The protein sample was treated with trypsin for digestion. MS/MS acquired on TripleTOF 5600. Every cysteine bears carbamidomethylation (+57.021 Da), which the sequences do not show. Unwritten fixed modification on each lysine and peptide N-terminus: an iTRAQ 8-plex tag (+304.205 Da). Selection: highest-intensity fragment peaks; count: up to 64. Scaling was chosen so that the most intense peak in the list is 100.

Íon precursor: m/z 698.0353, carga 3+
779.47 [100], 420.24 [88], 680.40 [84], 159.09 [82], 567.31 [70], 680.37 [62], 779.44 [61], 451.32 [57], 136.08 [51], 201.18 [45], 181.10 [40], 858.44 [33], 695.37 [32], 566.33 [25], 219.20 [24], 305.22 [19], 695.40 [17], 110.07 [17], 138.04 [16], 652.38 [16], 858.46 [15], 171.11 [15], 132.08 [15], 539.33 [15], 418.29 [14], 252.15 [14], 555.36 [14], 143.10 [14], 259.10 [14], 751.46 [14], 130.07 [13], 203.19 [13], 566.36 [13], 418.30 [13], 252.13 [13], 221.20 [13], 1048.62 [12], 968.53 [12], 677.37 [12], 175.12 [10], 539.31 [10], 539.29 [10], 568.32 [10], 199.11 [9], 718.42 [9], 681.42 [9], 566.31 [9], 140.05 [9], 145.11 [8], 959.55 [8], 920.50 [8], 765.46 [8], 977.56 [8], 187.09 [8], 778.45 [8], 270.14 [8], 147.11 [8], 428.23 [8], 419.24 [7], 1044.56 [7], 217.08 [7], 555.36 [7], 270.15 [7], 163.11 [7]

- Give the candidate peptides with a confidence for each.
  DFLVPTAWYEDK (0.99)

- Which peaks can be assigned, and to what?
  136.08: imm(Y)
159.09: imm(W)
171.11: internal-PT-CO
199.11: internal-PT
420.24: b(1)
451.32: y(1)
539.31: a(2)
566.33: y(2)
567.31: b(2)
677.37: y(3)-H2O
680.40: b(3)
695.40: y(3)
779.47: b(4)
858.46: y(4)
959.55: b(6)-H2O
977.56: b(6)

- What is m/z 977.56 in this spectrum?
  The m/z 977.56 peak is b(6), meaning the first 6 residues (DFLVPT), charge 1+.

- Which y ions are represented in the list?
  y1, y2, y3 and y4.

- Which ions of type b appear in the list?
  b1, b2, b3, b4 and b6.

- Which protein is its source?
  Homogentisate 1,2-dioxygenase (Ahy_B03g066231, A0A445A3H1), residues 258 to 269 (shared; other genes: 2).